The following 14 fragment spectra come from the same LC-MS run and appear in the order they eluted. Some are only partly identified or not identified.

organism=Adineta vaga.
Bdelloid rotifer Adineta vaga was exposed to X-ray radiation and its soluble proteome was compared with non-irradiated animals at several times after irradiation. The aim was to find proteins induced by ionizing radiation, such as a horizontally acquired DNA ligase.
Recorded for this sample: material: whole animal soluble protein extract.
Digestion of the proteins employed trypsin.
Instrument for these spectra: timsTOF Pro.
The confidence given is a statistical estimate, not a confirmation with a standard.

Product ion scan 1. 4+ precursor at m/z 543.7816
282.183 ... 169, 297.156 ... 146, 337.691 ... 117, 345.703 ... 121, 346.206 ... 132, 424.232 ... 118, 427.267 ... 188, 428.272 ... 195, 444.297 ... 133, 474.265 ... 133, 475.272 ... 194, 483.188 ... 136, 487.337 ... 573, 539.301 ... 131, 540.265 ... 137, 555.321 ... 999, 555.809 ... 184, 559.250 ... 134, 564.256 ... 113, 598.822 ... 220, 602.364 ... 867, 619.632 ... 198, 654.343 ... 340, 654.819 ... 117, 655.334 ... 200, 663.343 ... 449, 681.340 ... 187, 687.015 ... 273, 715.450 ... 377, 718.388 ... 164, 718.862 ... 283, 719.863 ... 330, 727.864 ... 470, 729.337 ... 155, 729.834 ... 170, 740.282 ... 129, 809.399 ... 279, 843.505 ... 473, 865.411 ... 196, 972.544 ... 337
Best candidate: LK[+57.0215]QQYEESHEQIDALRK
Conf.: 50%
Runners-up: [+57.0215]-LKQQYEESHEQIDALRK, probability 10%; [+57.0215]-IKQQYEESHEQIDALRK, probability 10%; something unlisted, probability 30%
Fragment annotation under the best match:
282.18,b_2-NH3
427.27,b_3
487.34,y_4
555.32,b_4
598.82,y_10++
602.36,y_5
654.34,y_11-H2O++
663.34,y_11++
687.02,y_16+++
715.45,y_6
718.39,b_5
718.86,y_12-H2O++
727.86,y_12++
729.34,b_11++
729.83,b_11++ isotope
809.40,y_13++
843.51,y_7
972.54,y_8

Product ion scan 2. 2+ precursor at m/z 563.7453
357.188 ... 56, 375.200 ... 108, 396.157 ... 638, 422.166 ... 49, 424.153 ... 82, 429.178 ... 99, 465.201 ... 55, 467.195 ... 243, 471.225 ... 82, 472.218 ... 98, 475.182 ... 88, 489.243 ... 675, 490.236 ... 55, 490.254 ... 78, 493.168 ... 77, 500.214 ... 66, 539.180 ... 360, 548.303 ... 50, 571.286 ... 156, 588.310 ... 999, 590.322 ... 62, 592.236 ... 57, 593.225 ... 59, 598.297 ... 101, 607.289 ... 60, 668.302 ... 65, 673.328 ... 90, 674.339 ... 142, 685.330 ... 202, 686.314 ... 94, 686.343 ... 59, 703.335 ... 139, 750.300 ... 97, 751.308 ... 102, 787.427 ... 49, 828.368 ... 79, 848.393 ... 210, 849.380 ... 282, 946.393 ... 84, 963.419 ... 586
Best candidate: YDYD[-18.0106]VNEAR
Conf.: 75%
Runners-up: YD[-18.0106]YDVNEAR, probability 10%; something unlisted, probability 15%
Fragment annotation under the best match:
357.19,y_3-H2O
375.20,y_3
424.15,b_3-H2O
472.22,y_4-NH3
475.18,internal DYD[-18.0106]V
489.24,y_4
539.18,b_4
571.29,y_5-NH3
588.31,y_5
668.30,y_6-NH3
685.33,y_6
848.39,y_7
946.39,y_8-NH3
963.42,y_8

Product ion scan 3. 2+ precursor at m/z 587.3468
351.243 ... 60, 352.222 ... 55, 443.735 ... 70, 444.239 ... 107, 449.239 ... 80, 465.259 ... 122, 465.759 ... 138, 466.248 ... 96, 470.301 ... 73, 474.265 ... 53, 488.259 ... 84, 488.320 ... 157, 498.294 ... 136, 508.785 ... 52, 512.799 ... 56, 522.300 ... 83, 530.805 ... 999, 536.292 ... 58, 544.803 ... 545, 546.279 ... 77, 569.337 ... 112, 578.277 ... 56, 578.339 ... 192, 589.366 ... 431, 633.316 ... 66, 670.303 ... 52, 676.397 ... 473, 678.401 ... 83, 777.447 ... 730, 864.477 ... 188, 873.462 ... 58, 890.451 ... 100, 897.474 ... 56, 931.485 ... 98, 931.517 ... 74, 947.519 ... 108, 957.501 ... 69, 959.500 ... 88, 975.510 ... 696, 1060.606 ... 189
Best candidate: LLT[-18.0106]STSTTVIR
Conf.: 90%
Runners-up: none found
Modifications: dehydration on T3; Order taken from the database: T8-R11
Fragment annotation:
465.26,y_9-H2O++
465.76,y_9-H2O++ isotope
470.30,y_4-H2O
474.27,y_9++
488.32,y_4
498.29,b_5
522.30,y_10-NH3++
530.81,y_10++
578.34,p-H2O++
589.37,y_5
676.40,y_6
777.45,y_7
864.48,y_8
947.52,y_9
1060.61,y_10

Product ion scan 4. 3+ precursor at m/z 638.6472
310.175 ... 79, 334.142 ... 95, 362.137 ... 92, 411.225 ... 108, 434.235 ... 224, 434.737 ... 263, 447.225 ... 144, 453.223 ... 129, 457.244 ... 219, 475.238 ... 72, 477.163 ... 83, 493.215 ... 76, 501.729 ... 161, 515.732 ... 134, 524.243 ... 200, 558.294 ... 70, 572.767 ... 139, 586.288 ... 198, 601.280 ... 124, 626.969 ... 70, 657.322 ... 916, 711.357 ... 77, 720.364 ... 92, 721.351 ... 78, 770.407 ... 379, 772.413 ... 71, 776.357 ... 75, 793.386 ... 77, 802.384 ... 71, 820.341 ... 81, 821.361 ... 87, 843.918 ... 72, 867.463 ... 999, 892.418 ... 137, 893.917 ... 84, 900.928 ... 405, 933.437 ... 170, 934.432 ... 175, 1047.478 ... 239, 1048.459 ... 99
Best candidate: LDT[-18.0106]YDKNTNPIAEFYK
Conf.: 30%
Runners-up: LDTYDKNT[-18.0106]NPIAEFYK, probability 25%; LDTYD[-18.0106]KNTNPIAEFYK, probability 15%; LD[-18.0106]TYDKNTNPIAEFYK, probability 15%
Protein match: GTP:AMP phosphotransferase, mitochondrial (XAT740_LOCUS14113, A0A814I2B4)
Fragment annotation under the best match:
310.18,y_2
362.14,internal DT[-18.0106]Y
411.23,internal PIAE
434.24,y_7++
457.24,y_3
477.16,internal DT[-18.0106]YD
515.73,b_9-NH3++
524.24,b_9++
558.29,internal PIAEF
572.77,b_10++
586.29,y_4
657.32,y_5
711.36,y_12-H2O++
720.36,y_12++
770.41,y_6
793.39,y_13-NH3++
867.46,y_7
892.42,y_15-NH3++
900.93,y_15++
933.44,b_8
1047.48,b_9

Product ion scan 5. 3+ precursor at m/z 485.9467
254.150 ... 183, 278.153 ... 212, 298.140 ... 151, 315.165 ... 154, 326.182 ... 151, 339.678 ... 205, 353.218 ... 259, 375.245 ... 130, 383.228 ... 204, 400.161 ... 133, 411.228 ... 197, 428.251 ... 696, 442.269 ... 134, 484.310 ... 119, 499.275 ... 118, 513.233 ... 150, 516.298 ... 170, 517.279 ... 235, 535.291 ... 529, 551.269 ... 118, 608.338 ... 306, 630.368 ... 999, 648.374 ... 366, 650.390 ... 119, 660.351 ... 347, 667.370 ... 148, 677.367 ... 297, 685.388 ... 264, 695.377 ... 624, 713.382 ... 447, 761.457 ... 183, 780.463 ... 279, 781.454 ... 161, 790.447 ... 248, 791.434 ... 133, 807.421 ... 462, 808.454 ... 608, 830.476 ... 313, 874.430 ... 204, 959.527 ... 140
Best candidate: KGEIPTS[-18.0106]ILGTVMK
Conf.: 55%
Runners-up: KGEIPTS[-18.0106]LLGTVMK, probability 20%; KGEIPT[-18.0106]SILGTVMK, probability 10%
Fragment annotation under the best match:
254.15,b_5-H2O++
278.15,y_2
298.14,b_3-NH3
315.17,b_3
339.68,b_7-NH3++
353.22,internal S[-18.0106]ILG
411.23,b_4-NH3
428.25,b_4
517.28,y_5-H2O
535.29,y_5
608.34,b_6-H2O
630.37,y_6-H2O
648.37,y_6
677.37,b_7-H2O
695.38,b_7
761.46,y_7
780.46,a_8
790.45,b_8-H2O
791.43,b_8-NH3
808.45,b_8
830.48,y_8

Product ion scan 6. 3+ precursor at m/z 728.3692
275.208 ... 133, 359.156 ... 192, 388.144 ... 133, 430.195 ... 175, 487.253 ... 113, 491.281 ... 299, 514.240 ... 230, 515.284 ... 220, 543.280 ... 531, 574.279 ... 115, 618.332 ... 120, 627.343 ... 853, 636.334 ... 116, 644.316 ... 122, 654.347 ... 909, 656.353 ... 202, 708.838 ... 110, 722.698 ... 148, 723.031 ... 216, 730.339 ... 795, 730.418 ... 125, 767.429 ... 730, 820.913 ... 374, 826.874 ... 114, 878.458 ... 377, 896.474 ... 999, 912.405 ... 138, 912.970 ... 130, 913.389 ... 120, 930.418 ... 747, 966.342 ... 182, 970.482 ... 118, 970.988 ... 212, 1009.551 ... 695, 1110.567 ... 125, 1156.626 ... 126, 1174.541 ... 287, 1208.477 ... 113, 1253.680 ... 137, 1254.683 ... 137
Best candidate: DKDAIGQSDPFVELYLDKK as its M+2 isotope
Conf.: 85%
Runners-up: something unlisted, probability 15%
Modifications: none; Protein match: C2 domain-containing protein (EDS130_LOCUS13733, A0A814ZAR3); Order taken from the database: D1-D3, G6-D9, V12-D17
Fragment annotation:
275.21,y_2
359.16,b_3
430.20,b_4
514.24,b_10++
515.28,a_5
543.28,b_5
912.41,b_9-H2O
913.39,b_9-NH3
930.42,b_9
1174.54,b_11

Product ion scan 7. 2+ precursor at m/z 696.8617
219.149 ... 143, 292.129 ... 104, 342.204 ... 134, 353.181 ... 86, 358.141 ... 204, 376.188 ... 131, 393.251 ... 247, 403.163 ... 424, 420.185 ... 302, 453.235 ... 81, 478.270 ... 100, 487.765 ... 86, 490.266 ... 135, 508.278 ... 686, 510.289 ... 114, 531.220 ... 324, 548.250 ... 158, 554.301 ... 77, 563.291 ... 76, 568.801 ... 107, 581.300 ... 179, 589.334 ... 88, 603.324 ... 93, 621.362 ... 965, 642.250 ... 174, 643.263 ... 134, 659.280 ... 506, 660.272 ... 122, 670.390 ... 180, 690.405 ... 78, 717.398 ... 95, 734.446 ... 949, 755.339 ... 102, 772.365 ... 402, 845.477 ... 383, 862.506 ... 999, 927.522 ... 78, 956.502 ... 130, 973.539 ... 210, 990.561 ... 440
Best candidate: [-18.0106]-EQYQQIIDFVK
Conf.: 75%
Runners-up: something unlisted, probability 25%
Fragment annotation:
292.13,internal QY
342.20,internal IID
376.19,internal IDF
393.25,y_3
403.16,b_3
420.19,internal QYQ
490.27,y_4-H2O
508.28,y_4
531.22,b_4
548.25,internal QYQQ
568.80,y_9-NH3++
621.36,y_5
642.25,b_5-NH3
659.28,b_5
734.45,y_6
755.34,b_6-NH3
772.37,b_6
845.48,y_7-NH3
862.51,y_7
973.54,y_8-NH3
990.56,y_8

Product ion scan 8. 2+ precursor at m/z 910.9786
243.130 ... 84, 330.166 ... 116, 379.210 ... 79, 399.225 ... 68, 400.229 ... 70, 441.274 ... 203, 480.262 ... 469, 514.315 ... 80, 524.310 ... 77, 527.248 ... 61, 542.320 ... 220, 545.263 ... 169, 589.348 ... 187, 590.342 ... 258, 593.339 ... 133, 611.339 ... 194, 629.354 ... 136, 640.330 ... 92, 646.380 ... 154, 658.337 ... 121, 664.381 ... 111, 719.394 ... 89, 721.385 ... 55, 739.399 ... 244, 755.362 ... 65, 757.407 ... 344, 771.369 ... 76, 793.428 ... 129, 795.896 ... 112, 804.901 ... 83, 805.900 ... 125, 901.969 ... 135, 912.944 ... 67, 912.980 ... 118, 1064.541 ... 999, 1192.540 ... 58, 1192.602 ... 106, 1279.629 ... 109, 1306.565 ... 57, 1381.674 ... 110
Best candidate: LVVETSQP[+15.9949]ASEAIWFK
Conf.: 70%
Runners-up: something unlisted, probability 30%
Fragment annotation:
330.17,internal VET
441.27,b_4
480.26,y_3
524.31,b_5-H2O
542.32,b_5
593.34,y_4
611.34,b_6-H2O
629.35,b_6
640.33,y_11++
664.38,y_5
739.40,b_7-H2O
755.36,y_13++
757.41,b_7
793.43,y_6
795.90,y_14-H2O++
804.90,y_14++
901.97,p-H2O++
1064.54,y_9
1192.60,y_10
1279.63,y_11

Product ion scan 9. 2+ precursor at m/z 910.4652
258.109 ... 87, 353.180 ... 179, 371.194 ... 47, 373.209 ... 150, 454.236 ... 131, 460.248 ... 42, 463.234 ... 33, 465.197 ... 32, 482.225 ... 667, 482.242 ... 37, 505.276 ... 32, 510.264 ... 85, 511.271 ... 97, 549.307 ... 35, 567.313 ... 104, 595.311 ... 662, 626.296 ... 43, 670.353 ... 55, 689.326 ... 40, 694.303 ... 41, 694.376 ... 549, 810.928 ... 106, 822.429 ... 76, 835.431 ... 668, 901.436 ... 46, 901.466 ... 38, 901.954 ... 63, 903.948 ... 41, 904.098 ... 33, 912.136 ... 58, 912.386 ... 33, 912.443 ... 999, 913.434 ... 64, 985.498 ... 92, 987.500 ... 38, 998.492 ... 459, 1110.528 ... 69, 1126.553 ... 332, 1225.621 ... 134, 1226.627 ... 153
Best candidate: ELQE[-18.0106]LVQYPVEHPEK
Conf.: 80%
Runners-up: E[-18.0106]LQELVQYPVEHPEK, probability 5%
Fragment annotation under the best match:
353.18,b_3-H2O
371.19,b_3
373.21,y_3
465.20,b_4-NH3
482.23,b_4
510.26,y_4
567.31,a_5
595.31,b_5
689.33,internal PVEHPE
694.38,b_6
822.43,b_7
835.43,y_7
901.47,p-H2O++
901.95,p-NH3++
985.50,b_8
998.49,y_8
1126.55,y_9
1225.62,y_10
1226.63,y_10 isotope

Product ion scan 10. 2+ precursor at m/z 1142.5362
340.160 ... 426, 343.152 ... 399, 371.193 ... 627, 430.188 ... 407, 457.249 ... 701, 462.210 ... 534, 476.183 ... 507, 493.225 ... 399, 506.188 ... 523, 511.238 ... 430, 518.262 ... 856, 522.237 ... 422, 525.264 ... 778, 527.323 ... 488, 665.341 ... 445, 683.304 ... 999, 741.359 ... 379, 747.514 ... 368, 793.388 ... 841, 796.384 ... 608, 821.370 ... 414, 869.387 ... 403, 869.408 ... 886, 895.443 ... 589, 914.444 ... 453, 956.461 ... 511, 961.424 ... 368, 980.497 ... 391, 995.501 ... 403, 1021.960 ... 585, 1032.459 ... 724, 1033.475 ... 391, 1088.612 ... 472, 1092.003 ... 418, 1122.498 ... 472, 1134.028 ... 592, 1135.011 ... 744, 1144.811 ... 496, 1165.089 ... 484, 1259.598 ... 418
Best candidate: LQEFFQVMNLYETNQSYK as its M+2 isotope
Conf.: 40%
Runners-up: LQEFFQVMDLYETNQSYK as its M+1 isotope, probability 10%; LQEFFQ[+0.9840]VMNLYETNQSYK as its M+1 isotope, probability 5%; something unlisted, probability 45%
Fragment annotation under the best match:
371.19,b_3
518.26,b_4
522.24,internal MNLY
525.26,y_4
665.34,b_5
793.39,b_6
869.41,y_7
956.46,y_15++
1032.46,y_8
1259.60,y_10

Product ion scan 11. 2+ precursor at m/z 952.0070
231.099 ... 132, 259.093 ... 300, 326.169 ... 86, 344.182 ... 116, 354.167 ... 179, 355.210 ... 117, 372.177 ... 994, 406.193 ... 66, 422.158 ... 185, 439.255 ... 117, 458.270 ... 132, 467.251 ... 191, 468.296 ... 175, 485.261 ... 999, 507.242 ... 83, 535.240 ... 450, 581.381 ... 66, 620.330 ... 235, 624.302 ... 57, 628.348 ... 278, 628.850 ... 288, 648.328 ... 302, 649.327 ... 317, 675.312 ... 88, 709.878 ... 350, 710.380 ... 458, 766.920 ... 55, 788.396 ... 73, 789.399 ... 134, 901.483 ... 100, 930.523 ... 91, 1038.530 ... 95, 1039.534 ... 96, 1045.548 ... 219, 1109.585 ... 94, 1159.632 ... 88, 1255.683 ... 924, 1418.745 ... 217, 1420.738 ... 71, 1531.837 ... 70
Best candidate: no peptide assigned

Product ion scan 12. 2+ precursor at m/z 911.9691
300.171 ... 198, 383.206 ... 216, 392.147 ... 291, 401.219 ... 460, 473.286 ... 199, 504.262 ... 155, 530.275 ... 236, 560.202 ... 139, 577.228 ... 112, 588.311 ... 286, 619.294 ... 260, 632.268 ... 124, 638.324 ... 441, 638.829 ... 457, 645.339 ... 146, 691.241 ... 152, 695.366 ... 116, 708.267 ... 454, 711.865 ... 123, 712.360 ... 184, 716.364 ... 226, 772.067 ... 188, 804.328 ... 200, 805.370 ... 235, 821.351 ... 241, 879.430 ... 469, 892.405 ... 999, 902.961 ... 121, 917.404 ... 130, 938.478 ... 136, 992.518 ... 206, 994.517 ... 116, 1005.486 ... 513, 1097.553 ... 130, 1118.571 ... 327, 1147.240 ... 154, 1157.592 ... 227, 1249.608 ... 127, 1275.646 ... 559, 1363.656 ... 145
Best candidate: LWTFPWIYQN[+0.9840]NLAR
Conf.: 95%
Runners-up: none found
Modifications: deamidation on N10; Order taken from the database: L1-W2, N11-R14
Fragment annotation:
300.17,b_2
383.21,b_3-H2O
401.22,b_3
473.29,y_4
530.28,b_4-H2O
588.31,y_5
638.32,y_10++
638.83,y_10++ isotope
645.34,b_5
711.87,y_11++
716.36,y_6
879.43,y_7
902.96,p-H2O++
992.52,y_8
1275.65,y_10

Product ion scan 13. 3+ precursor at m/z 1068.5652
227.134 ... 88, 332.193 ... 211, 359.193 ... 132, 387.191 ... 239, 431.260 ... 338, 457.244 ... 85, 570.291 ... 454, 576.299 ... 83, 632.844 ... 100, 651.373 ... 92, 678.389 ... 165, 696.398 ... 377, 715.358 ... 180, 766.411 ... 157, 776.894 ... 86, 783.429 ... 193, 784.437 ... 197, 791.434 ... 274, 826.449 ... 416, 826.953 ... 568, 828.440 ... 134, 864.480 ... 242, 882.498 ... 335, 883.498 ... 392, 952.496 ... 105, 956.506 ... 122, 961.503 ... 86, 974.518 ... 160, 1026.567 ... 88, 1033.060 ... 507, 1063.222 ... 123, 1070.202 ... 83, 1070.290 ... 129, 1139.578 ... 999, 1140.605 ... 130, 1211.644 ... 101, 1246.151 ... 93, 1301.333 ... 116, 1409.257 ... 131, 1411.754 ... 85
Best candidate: unknown

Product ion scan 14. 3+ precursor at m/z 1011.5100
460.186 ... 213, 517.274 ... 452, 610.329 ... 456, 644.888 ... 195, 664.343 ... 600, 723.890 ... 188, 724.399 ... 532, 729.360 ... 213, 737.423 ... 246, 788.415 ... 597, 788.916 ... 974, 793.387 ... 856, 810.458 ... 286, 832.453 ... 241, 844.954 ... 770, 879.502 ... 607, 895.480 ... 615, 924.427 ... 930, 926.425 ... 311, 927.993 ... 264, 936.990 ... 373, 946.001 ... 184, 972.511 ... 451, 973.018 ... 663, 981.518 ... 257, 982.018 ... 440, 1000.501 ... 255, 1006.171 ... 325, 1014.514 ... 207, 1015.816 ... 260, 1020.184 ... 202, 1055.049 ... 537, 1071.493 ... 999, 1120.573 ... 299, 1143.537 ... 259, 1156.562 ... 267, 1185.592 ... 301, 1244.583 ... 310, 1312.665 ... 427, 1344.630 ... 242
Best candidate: DPVVAQLRPDQVQEITTAFMEFDINR
Conf.: 90%
Runners-up: none found
Modifications: none; Peptide ends: one end was not made by the enzyme; Order taken from the database: D1-R8, P9-Q13, D23-R26
Fragment annotation:
517.27,y_4
664.34,y_5
723.89,b_13++
729.36,y_12++
788.42,b_14++
788.92,b_14++ isotope
793.39,y_6
844.95,b_15++
879.50,b_8
895.48,b_16++
924.43,y_7
936.99,b_17-H2O++
946.00,b_17++
972.51,b_18-H2O++
973.02,b_18-H2O++ isotope
981.52,b_18++
982.02,b_18++ isotope
1055.05,b_19++
1071.49,y_8
1120.57,b_20++
1344.63,y_11